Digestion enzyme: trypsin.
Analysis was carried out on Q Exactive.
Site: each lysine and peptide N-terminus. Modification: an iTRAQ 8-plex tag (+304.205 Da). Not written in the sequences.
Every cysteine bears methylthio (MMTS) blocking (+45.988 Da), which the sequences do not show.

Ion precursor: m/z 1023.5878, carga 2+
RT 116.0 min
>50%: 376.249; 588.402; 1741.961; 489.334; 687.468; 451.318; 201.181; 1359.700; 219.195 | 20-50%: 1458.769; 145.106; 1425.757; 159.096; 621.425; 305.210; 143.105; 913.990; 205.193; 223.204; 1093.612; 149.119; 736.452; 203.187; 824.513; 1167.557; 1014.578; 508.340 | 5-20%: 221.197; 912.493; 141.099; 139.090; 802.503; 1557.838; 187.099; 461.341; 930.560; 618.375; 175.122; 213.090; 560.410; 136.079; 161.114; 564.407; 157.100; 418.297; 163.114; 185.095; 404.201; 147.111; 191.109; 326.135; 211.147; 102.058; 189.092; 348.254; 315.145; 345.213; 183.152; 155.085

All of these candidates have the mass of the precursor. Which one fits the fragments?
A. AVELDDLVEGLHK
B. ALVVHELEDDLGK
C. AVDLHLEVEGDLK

B.

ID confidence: 99%
Fragment ions: {"intact tag": 305.210, "a1": 348.254, "b1": 376.249, "y1": 451.318, "a2": 461.341, "b2": 489.334, "y2": 508.340, "a3": 560.410, "b3": 588.402, "y3": 621.425, "b4": 687.468, "y4": 736.452, "parent-18^2": 1014.578, "y7": 1093.612, "y9": 1359.700, "b10": 1425.757, "y10": 1458.769, "y11": 1557.838}